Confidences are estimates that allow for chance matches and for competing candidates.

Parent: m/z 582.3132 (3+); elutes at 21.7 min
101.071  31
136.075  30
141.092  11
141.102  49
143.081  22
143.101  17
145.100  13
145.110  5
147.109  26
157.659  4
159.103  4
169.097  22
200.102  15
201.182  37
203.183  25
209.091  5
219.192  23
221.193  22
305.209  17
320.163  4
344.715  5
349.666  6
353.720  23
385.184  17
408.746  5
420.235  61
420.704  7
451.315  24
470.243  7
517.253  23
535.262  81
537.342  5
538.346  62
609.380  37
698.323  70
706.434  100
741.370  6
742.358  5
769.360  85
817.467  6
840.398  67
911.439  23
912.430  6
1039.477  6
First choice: (itraq8)-N(deam)N(deam)YAAAQPASK(itraq8)
Posterior probability: 99%
Modifications: an iTRAQ 8-plex tag on the N-terminus, deamidation on N1, deamidation on N2 and an iTRAQ 8-plex tag on K11
Elemental formula: C62[13C]14H121N19[15N]2O25
Mass error: -4.3 ppm
Matched peaks:
101.071  31 (Imm-Q)
136.075  30 (Imm-Y)
141.092  11 (?)
141.102  49 (internal-PA-CO)
143.081  22 (internal-AA)
143.101  17 (?)
145.100  13 (?)
145.110  5 (?)
147.109  26 (?)
157.659  4 (?)
159.103  4 (?)
169.097  22 (internal-PA)
200.102  15 (internal-AQ)
201.182  37 (?)
203.183  25 (?)
209.091  5 (?)
219.192  23 (?)
221.193  22 (?)
305.209  17 (tag ion)
320.163  4 (?)
344.715  5 (y4-H2O++)
349.666  6 (?)
353.720  23 (y4++)
385.184  17 (?)
408.746  5 (y5-H2O++)
420.235  61 (b1)
420.704  7 (?)
451.315  24 (y1)
470.243  7 (?)
517.253  23 (b2-H2O)
535.262  81 (b2)
537.342  5 (?)
538.346  62 (y2)
609.380  37 (y3)
698.323  70 (b3)
706.434  100 (y4)
741.370  6 (a4)
742.358  5 (?)
769.360  85 (b4)
817.467  6 (y5-NH3)
840.398  67 (b5)
911.439  23 (b6)
912.430  6 (?)
1039.477  6 (?)

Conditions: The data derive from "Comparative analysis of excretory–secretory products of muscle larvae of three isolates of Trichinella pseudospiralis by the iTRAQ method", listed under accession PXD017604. Origin (species): Trichinella pseudospiralis. Experimental condition: material: excretory-secretory products of muscle larvae; time: muscle larva stage; isolates mixed: USA, Australia, Russia (2 channels each). Digested with trypsin. Spectrometer: Q Exactive.